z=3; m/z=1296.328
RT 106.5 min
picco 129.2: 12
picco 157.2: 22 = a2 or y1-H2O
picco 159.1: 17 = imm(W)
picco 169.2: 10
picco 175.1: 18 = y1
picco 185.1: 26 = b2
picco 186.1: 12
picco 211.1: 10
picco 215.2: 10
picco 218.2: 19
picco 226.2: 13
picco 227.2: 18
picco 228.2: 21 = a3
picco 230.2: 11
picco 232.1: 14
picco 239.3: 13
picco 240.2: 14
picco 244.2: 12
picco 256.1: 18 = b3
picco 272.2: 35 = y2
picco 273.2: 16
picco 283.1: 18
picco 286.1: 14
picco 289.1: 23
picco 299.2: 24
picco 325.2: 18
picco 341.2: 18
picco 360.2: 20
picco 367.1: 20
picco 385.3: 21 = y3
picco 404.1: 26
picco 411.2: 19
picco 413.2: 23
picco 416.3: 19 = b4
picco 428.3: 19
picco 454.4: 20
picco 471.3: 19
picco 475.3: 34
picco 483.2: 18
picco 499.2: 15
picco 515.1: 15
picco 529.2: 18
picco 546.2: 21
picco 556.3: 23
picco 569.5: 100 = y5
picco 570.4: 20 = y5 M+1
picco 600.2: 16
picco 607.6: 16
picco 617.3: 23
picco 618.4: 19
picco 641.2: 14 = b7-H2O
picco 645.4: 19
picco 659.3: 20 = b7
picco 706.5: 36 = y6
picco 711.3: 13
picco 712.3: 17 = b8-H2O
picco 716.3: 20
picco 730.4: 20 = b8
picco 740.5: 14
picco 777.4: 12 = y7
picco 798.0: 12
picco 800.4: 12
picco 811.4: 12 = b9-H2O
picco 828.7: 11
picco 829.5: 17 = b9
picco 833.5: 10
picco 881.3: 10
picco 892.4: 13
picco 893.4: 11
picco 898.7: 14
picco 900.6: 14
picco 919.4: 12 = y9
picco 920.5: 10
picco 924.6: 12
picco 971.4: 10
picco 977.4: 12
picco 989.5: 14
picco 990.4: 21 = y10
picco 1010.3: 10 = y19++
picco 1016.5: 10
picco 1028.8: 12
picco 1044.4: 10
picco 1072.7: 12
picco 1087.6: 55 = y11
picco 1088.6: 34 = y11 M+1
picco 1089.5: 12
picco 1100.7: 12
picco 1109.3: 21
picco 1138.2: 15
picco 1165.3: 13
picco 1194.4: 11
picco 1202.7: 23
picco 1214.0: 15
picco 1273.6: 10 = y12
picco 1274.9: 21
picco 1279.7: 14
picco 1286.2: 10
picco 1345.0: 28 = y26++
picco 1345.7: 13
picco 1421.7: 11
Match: AIAC[Carbamidomethyl]GADAVVLGTPLATSAEALGNGWFWPAAAAHPSLPR
P(correct): 0.99
Modified residues: carbamidomethylation on C4; Formula: C176H268N48O50S; Monoisotopic mass: 3885.9625 Da; Cleavages seen: 18 of 38; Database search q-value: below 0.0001; From protein: Uncharacterized oxidoreductase MSMEG_1603/MSMEI_1564 (MSMEG_1603, A0QSU4); Position in protein: 278-316; Measured neutral mass: 3885.962 Da; Order not fixed by the main ion series: A1-I2, G5-D7, V10-T13, P14-E20, A21-F27, P35-S36

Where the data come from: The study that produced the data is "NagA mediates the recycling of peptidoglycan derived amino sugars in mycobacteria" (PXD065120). The sample is from Mycolicibacterium smegmatis. Conditions of this sample: material: whole cells; medium: Middlebrook 7H9; time: mid-exponential phase (OD600 0.8); genotype: nagA deletion mutant. The peptides result from digestion with trypsin. The mass spectrometer was Orbitrap Fusion. Fragment m/z values are accurate only to about 0.5.